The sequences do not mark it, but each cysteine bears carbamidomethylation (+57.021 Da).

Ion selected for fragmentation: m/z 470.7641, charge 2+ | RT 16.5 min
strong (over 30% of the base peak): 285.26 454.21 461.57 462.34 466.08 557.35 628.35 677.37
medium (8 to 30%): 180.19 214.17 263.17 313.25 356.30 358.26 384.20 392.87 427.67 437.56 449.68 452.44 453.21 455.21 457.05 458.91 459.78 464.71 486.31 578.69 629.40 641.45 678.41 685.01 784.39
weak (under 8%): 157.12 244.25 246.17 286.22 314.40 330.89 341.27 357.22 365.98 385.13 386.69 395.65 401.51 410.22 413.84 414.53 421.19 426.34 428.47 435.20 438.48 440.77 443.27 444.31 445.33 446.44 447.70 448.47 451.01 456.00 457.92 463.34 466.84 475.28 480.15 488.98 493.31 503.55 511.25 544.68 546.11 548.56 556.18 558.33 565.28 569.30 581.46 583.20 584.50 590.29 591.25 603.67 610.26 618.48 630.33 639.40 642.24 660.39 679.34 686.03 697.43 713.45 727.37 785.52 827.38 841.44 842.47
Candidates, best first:
1. VGGVAAQNPK (0.99)
Modified residues: none
Elemental formula: C40H69N13O13
Explained intensity: 40%
Cleavages seen: 8 of 9
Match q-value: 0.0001
Organism: Mus musculus
Observed mass: 939.514 Da
Residues the ladder does not order: P9-K10
Peak assignments:
- b2, 157.12
- b3, 214.17
- y2, 244.25
- a4, 285.26
- b4, 313.25
- a5, 356.30
- y3, 358.26
- b5, 384.20
- b5 M+1, 385.13
- y8^2+, 392.87
- parent-H2O^2+, 461.57
- y4, 486.31
- y5, 557.35
- y5 M+1, 558.33
- b7-H2O, 565.28
- y6, 628.35
- y6 M+1, 629.40
- b8, 697.43
- y7, 727.37
- y8, 784.39
- y8 M+1, 785.52
- y9, 841.44
- y9 M+1, 842.47

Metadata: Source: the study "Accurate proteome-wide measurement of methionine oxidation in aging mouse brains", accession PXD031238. Species sampled: Mus musculus. Recorded for this sample: strain: C57BL/6; material: brain cortex. The digesting enzyme was trypsin. Fragmentation: CID; instrument: Orbitrap Fusion Lumos. MS2 resolution: low (0.5 m/z tolerance).